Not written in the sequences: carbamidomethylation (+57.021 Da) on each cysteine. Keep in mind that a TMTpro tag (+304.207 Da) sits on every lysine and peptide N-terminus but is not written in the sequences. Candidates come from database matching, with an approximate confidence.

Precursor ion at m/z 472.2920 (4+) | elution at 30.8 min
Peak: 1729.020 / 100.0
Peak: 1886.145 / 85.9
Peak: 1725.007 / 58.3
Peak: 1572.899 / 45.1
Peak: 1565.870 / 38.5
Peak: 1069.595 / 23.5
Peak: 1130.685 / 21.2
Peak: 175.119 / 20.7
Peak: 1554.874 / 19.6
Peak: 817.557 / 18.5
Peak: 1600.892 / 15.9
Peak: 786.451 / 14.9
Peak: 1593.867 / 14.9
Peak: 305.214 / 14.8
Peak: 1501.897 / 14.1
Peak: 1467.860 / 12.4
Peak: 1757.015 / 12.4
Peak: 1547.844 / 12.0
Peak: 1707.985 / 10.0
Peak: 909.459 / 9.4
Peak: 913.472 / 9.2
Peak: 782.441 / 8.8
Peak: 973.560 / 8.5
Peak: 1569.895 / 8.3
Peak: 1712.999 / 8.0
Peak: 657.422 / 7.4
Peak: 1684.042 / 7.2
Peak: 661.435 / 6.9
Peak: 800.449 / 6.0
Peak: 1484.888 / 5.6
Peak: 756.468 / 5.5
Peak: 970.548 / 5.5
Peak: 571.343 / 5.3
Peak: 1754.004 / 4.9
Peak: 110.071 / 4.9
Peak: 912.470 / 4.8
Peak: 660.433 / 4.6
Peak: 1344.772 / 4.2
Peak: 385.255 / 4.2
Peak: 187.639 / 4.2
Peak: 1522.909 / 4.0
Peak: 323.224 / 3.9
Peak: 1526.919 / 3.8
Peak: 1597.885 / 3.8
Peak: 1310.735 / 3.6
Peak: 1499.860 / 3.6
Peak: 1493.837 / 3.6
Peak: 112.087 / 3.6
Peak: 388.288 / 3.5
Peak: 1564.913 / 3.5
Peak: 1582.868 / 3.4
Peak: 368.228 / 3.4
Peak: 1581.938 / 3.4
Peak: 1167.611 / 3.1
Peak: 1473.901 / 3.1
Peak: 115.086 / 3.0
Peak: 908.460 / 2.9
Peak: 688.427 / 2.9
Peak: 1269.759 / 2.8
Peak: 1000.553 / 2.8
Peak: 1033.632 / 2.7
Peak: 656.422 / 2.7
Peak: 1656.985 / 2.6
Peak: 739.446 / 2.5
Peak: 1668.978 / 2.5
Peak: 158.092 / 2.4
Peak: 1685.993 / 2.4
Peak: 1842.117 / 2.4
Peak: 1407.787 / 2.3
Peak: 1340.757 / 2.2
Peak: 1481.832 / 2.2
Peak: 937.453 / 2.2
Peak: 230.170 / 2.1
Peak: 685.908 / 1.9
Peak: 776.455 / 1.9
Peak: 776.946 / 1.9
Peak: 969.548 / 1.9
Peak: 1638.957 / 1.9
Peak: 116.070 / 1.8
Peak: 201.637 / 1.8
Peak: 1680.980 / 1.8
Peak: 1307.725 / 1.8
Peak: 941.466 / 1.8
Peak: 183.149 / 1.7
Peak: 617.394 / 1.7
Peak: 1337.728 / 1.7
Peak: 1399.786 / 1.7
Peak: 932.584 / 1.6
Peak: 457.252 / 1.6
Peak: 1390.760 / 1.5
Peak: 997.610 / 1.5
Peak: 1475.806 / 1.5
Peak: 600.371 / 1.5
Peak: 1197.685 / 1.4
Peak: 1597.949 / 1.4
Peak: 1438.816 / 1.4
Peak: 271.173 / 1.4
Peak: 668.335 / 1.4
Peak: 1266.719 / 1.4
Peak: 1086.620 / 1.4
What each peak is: y1 175.12 | y3 385.26 | y4 817.56 | y5 932.58 | y6 1033.63 | y7 1130.69 | y10 1484.89 | b3 600.37 | b4 756.47 | b7 1069.60 | b8 1501.90 | y1-NH3 158.09 | y2-NH3 271.17 | y3-NH3 368.23 | y8-NH3 1269.76 | y9-NH3²⁺ 685.91 | y10-NH3 1467.86 | b4-NH3 739.45 | a8 1473.90 | precursor 1886.15 | Imm-R-NH3 112.09 | whole tag 305.21
Likeliest peptide: PPTRPTDKPLR, very strong, 99%
Elemental formula: C72[13C]14H146N20[15N]4O22
Calculated mass: 1885.1395 Da
Precursor error: -0.3 ppm
Intensity explained: 31%
Bonds covered: 8 of 10

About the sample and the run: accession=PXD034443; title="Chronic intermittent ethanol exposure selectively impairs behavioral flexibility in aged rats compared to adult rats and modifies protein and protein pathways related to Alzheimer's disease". The material is from Rattus norvegicus. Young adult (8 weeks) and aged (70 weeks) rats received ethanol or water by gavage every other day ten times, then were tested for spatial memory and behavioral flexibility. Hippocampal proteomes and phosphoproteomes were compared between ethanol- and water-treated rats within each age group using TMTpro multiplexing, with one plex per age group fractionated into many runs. Recorded for this sample: material: hippocampus; time: aged (70 weeks old at start); tmt mix: ethanol gavage and water gavage rats; fraction: 11. Protease: trypsin. Instrument of acquisition: Q Exactive HF.